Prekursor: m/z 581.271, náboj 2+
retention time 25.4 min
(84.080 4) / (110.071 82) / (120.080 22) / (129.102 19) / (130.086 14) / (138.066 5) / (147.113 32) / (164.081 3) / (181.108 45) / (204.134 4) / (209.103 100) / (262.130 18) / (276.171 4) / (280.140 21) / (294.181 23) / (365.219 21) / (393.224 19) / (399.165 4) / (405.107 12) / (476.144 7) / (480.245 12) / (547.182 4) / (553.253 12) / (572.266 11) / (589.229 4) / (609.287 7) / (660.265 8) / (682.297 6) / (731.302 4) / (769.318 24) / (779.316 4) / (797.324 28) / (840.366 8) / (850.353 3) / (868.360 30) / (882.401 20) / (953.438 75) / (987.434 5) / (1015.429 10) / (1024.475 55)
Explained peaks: 147.11 -> y1, 294.18 -> y2, 365.22 -> y3, 480.25 -> y4, 609.29 -> y5, 769.32 -> y6, 882.40 -> y7, 953.44 -> y8, 1024.48 -> y9, 209.10 -> b2, 280.14 -> b3, 393.22 -> b4, 553.25 -> b5, 682.30 -> b6, 797.32 -> b7, 399.17 -> b7(2+), 868.36 -> b8, 1015.43 -> b9, 129.10 -> y1-H2O, 130.09 -> y1-NH3, 276.17 -> y2-H2O, 262.13 -> b3-H2O, 779.32 -> b7-H2O, 850.35 -> b8-H2O, 181.11 -> a2, 840.37 -> a8, 987.43 -> a9, 572.27 -> p-H2O(2+), 405.11 -> internal-C[Carbamidomethyl]ED, 476.14 -> internal-C[Carbamidomethyl]EDA, 84.08 -> K-NH3 immonium, 110.07 -> H immonium, 120.08 -> F immonium
Proposed peptide: HAAIC[Carbamidomethyl]EDAFK (very strong)
Modifications: carbamidomethylation on C5 | Chemical formula: C50H76N14O16S | Share of listed intensity explained: 96% | Stretches of unproven order: none

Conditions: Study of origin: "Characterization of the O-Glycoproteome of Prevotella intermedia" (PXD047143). The sample analysed here came from Prevotella intermedia ATCC 25611 = DSM 20706. The sample: strain: ATCC 25611. Digest: trypsin. The peptides were measured on Orbitrap Fusion Lumos.